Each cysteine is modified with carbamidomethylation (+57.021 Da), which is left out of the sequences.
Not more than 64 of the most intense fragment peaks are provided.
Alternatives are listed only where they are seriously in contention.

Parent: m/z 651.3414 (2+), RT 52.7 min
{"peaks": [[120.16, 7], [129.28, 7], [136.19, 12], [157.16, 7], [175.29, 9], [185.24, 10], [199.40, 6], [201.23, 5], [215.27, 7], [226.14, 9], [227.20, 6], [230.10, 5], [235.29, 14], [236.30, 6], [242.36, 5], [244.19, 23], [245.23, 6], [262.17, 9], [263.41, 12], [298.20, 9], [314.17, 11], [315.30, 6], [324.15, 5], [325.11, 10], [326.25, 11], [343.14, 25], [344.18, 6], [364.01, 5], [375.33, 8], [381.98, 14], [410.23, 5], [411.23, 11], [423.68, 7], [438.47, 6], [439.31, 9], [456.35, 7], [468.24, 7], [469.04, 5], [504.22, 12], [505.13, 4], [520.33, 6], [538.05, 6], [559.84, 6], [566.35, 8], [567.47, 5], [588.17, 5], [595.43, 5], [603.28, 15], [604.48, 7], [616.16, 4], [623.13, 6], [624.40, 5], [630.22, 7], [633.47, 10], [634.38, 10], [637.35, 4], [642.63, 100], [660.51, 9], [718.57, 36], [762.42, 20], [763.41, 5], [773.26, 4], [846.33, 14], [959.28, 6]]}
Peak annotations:
157.16,y1-H2O+
175.29,y1+
226.14,b2-H2O+
244.19,b2+
262.17,y2+
325.11,b3-H2O+
326.25,b3-NH3+
343.14,b3+
375.33,y3+
423.68,y7++
439.31,b4-NH3+
456.35,b4+
504.22,y4+
505.13,y4+ M+1
566.35,b5-H2O+
603.28,y5+
604.48,y5+ M+1
642.63,precursor-H2O++
718.57,y6+
846.33,y7+
Putative IDs:
1. QDVIQDVEISR	almost certain
Molecular formula: C54H92N16O21
Bond coverage: 9 of 10
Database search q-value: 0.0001
Precursor neutral mass: 1300.668 Da

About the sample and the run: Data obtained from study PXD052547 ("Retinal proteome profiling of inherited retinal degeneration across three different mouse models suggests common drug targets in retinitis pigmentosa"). The sample was sourced from Mus musculus. Recorded for this sample: material: retina; genotype: RhoP23H/WT heterozygous; health: retinitis pigmentosa model (autosomal dominant). Proteins were digested with trypsin. Instrument: Orbitrap Fusion Lumos; fragmentation: HCD. Fragments were measured at unit resolution, so match them within 0.5 m/z.